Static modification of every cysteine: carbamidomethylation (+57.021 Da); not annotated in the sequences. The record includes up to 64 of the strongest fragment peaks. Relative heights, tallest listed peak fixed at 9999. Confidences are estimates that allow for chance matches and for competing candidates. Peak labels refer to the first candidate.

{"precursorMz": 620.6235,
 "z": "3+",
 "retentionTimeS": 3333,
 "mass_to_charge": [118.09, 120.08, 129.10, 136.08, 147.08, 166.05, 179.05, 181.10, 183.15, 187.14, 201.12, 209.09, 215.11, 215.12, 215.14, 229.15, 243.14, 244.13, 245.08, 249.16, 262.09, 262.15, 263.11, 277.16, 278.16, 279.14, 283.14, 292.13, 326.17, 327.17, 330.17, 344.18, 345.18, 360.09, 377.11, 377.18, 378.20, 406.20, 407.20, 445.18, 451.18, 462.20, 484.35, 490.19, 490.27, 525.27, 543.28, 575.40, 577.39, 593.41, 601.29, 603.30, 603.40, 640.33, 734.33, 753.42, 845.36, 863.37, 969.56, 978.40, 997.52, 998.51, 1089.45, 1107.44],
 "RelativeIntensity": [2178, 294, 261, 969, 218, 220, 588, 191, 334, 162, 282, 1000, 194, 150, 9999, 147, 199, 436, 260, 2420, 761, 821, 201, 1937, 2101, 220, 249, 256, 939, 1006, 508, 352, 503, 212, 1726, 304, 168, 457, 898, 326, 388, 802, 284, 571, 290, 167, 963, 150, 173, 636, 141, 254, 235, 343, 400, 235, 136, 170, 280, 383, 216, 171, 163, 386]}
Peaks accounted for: {"262.15": "y2 +SR", "377.18": "y3 +D", "490.27": "y4 +L", "734.33": "y6 +DE", "863.37": "y7 +E", "978.40": "y8 +D", "1107.44": "y9 +E", "244.13": "b2 +KD", "543.28": "b5 +LGE", "640.33": "b6 +P", "753.42": "b7 +I", "601.29": "y5-H2O", "845.36": "y7-H2O", "1089.45": "y9-H2O", "525.27": "b5-H2O"}
Candidate peptides: {"KDLGEPIEDEDELDSR": "90%"}
Elemental formula: C76H122N20O34 | Calculated monoisotopic mass: 1858.8432 Da | Backbone bonds with an ion: 10 of 15 | Species: Danio rerio | Observed mass: 1858.849 Da | Specificity: one end was not made by the enzyme | Residues whose order the peaks leave open: K1-D2, L3-E5, D11-E12, S15-R16

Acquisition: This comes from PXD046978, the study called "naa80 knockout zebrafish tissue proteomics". Sample organism: Danio rerio. The digestion used trypsin. Peptides were fragmented with HCD and the spectra were recorded on Orbitrap Exploris 480.